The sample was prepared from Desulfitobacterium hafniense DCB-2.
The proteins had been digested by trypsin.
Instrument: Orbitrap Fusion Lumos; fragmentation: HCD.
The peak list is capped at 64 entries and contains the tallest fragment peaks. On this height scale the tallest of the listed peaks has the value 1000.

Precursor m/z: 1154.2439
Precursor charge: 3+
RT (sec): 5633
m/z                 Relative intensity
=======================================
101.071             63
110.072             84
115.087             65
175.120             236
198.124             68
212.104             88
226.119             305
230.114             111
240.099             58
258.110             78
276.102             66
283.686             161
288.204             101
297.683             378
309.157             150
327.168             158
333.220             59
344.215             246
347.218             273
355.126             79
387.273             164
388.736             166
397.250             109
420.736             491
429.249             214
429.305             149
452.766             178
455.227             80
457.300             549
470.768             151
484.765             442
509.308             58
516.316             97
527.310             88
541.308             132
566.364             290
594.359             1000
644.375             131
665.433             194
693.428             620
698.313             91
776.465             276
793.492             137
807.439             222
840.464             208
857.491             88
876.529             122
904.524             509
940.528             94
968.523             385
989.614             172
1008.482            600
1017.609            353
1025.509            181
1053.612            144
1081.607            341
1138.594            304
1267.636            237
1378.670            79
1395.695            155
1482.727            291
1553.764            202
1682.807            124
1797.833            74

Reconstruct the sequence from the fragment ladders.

Precursor m/z 1154.2439 at 3+ works out to 3459.710 Da neutral mass.

We read the y series from the C-terminus, starting from water plus a proton (19.018):
y1 175.120: +156.102 = R
y2 288.204: +113.084 = L/I
y3 387.273: +99.069 = V
y4 516.316: +129.043 = E
y5 644.375: +128.059 = Q
y6 807.439: +163.064 = Y
y? 1025.509: +218.070 = maybe A + M(+15.99), or M + S; order not shown
y? 1138.594: +113.085 = L/I
y? 1267.636: +129.042 = E
y? 1395.695: +128.059 = Q
y? 1482.727: +87.032 = S
y? 1553.764: +71.037 = A
y? 1682.807: +129.043 = E
y? 1797.833: +115.026 = D
How far from the last y ion to MH+? 1662.88 = a gap, left open

Reading from the N-terminal end, the b series starts at a proton (1.007):
b1 344.215: +343.208 = N with the terminal +229.16
b2 457.300: +113.085 = L/I
b3 594.359: +137.059 = H
b4 693.428: +99.069 = V
b5 840.464: +147.036 = M(+15.99)
b6 968.523: +128.059 = Q
b7 1081.607: +113.084 = L/I

Joining the ladders at b 1081.607 and y 1797.833: 582.28 = a gap, left open

The steps fix [+229.1629]-NLHVM[+15.9949]QL[582.28 Da]DEASQEL[218.070 Da]YQEVLR, where a mass stands for residues that they leave open. Mass does not tell L from I, so L stands for either.

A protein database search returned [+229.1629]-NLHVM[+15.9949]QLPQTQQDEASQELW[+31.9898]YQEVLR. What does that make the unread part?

582.28 Da is PQTQQ, whose residues add up to 582.276.
218.070 Da is W[+31.9898], whose residues add up to 218.069.
Calculated mass 3459.693 Da; observed 3459.710 Da.

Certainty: strong
Peak labels: 101.071 = immonium Q, 110.072 = immonium H, 175.120 = y1+, 198.124 = PQ-CO internal, 212.104 = QT-H2O internal, 226.119 = PQ internal, 230.114 = QT internal, 240.099 = QE-H2O internal, 258.110 = QE internal, 276.102 = M[+15.9949]Q internal, 288.204 = y2+, 297.683 = b3++, 309.157 = PQT-H2O internal, 327.168 = PQT internal, 344.215 = b1+, 347.218 = b4++, 387.273 = y3+, 420.736 = b5++, 429.305 = a2+, 455.227 = PQTQ internal, 457.300 = b2+, 484.765 = b6++, 516.316 = y4+, 541.308 = b7++, 566.364 = a3+, 594.359 = b3+, 644.375 = y5+, 665.433 = a4+, 693.428 = b4+, 698.313 = PQTQQD internal, 776.465 = b5-CH4SO+, 807.439 = y6+, 840.464 = b5+, 904.524 = b6-CH4SO+, 940.528 = a6+, 968.523 = b6+, 1008.482 = y7-NH3+, 1017.609 = b7-CH4SO+, 1025.509 = y7+, 1053.612 = a7+, 1081.607 = b7+, 1138.594 = y8+, 1267.636 = y9+, 1378.670 = y10-NH3+, 1395.695 = y10+, 1482.727 = y11+, 1553.764 = y12+, 1682.807 = y13+, 1797.833 = y14+